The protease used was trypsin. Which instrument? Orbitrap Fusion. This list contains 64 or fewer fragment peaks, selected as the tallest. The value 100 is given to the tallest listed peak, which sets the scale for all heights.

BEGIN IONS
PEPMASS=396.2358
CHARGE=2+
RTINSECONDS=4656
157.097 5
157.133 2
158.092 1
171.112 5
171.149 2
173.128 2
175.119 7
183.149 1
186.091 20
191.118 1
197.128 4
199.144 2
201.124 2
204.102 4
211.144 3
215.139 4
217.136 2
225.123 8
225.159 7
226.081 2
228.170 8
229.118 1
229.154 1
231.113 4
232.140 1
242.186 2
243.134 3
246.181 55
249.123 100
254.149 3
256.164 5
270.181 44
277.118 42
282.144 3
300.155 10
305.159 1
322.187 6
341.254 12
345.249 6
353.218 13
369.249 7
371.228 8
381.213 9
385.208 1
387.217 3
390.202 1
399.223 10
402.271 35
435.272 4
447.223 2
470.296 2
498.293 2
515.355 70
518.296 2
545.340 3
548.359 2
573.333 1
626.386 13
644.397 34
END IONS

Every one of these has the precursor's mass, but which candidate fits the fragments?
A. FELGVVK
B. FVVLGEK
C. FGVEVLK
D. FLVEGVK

Option A: FELGVVK.

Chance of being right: 99%
Fragment assignments:
157.097: internal GV
171.112: internal LG
171.149: internal VV-CO
199.144: internal VV
215.139: internal EL-CO
225.123: internal EL-H2O
228.170: y2-H2O
229.154: y2-NH3
243.134: internal EL
246.181: y2
249.123: a2
256.164: internal GVV
270.181: internal LGV
277.118: b2
282.144: internal ELG-H2O
300.155: internal ELG
345.249: y3
369.249: internal LGVV
390.202: b3
399.223: internal ELGV
402.271: y4
447.223: b4
515.355: y5
626.386: y6-H2O
644.397: y6